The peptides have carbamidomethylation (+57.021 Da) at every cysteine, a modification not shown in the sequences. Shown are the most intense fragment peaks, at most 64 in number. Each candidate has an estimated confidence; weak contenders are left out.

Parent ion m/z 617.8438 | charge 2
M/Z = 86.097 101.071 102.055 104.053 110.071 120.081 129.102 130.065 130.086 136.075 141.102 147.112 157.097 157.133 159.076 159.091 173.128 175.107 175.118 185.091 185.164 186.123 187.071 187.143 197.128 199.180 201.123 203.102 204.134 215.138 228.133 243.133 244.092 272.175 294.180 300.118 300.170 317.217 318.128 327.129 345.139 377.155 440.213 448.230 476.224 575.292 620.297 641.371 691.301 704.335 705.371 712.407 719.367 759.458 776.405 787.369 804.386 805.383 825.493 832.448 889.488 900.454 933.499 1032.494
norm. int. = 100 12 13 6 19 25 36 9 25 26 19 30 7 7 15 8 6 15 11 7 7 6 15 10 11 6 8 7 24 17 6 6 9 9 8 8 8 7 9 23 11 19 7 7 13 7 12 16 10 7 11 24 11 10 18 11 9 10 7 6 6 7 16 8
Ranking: {"[Gln->pyro-Glu]-QQHVVETLIGK": 0.99}
Calculated monoisotopic mass: 1233.6717 Da | Cleavages seen: 8 of 10 | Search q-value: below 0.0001 | Protein: T-complex protein 1 subunit epsilon (CCT5, A0A671XH78) | Residues: 503-513 | Neutral mass: 1233.673 Da | Residues whose order the peaks leave open: Q1-H3
Peak assignments: 86.097 (L/I immonium), 101.071 (Q immonium), 102.055 (E immonium), 110.071 (H immonium), 129.102 (y1-H2O), 130.086 (y1-NH3), 147.112 (y1), 186.123 (y2-H2O), 204.134 (y2), 317.217 (y3), 377.155 (b3), 448.230 (a4), 476.224 (b4), 575.292 (b5), 704.335 (b6), 759.458 (y7), 787.369 (b7-H2O), 805.383 (b7), 900.454 (b8-H2O)
Likely interfering peptide: LWTLVSEQTR (2+), giving 175.118 (y1), 300.170 (b2), 620.297 (y5), 719.367 (y6), 832.448 (y7), 933.499 (y8)

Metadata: Material from Sparus aurata was analysed. Recorded for this sample: material: skin mucus; treatment: hypoxia. The protease used was trypsin. Instrument: Q Exactive.